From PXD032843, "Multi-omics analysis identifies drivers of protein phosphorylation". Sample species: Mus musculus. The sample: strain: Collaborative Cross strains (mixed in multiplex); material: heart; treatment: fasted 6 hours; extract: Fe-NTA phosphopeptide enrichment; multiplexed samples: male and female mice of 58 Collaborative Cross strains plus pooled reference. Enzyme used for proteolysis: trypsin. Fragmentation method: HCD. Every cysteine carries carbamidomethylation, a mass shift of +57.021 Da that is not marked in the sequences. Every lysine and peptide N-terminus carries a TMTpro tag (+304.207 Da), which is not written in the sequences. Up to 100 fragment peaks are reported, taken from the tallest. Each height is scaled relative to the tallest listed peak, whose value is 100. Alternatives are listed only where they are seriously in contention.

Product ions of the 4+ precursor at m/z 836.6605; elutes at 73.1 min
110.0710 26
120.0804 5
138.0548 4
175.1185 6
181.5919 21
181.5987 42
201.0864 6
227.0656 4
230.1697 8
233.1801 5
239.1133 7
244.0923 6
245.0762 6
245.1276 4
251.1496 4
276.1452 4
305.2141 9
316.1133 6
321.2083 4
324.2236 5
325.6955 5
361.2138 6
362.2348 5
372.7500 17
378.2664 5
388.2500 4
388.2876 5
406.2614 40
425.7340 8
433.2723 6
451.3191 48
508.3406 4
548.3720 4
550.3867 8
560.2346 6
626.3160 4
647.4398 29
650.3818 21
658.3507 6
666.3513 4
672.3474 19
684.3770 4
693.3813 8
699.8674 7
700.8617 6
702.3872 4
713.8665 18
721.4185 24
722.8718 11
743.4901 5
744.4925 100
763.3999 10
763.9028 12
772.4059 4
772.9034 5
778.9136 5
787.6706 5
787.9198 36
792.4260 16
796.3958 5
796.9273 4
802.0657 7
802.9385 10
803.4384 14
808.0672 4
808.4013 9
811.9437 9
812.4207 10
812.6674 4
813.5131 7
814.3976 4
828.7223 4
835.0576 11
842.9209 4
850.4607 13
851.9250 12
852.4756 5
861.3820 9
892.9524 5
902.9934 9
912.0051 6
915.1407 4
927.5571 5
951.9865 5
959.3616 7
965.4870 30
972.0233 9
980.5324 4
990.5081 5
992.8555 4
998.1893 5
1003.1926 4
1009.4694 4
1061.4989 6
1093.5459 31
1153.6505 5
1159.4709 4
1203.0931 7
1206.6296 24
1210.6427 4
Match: TPFAEDQLHTVPERS[Phospho]PENS[Phospho]PPVK
Confidence: strong, 85%
Alternatives: TPFAEDQLHT[Phospho]VPERSPENS[Phospho]PPVK - very weak, 15%
Same sequence; the site is what is uncertain.
PTMs: phosphorylation on S15 and phosphorylation on S19
Chemical formula: C129[13C]14H227N33[15N]4O50P2
Explained intensity: 58%
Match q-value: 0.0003
Order taken from the database: P2-F3, P12-S15, P16-S19
Annotated peaks (best match): 110.0710 -> imm. H | 120.0804 -> imm. F | 201.0864 -> internal AE | 227.0656 -> internal ED-H2O | 239.1133 -> internal HT | 244.0923 -> internal DQ | 245.0762 -> internal ED | 245.1276 -> internal PF | 251.1496 -> internal LH | 305.2141 -> intact tag | 316.1133 -> internal AED | 324.2236 -> y3^2 | 372.7500 -> y4^2 | 378.2664 -> a1 | 406.2614 -> b1 | 451.3191 -> y1 | 550.3867 -> y2 | 560.2346 -> internal PFAED | 626.3160 -> y8^2 | 647.4398 -> y3 | 650.3818 -> b3 | 672.3474 -> b9^2 | 713.8665 -> b10-H2O^2 | 721.4185 -> b4 | 722.8718 -> b10^2 | 744.4925 -> y4 | 763.3999 -> b11-H2O^2 | 763.9028 -> b11-H2O^2+i | 772.4059 -> b11^2 | 772.9034 -> b11^2+i | 812.4207 -> b12-NH3^2 | 813.5131 -> y5-H3PO4 | 850.4607 -> b5 | 851.9250 -> y12-H3PO4^2 | 927.5571 -> y6-H3PO4 | 951.9865 -> y14-H3PO4^2 | 965.4870 -> b6 | 1093.5459 -> b7 | 1153.6505 -> y8-H3PO4 | 1206.6296 -> b8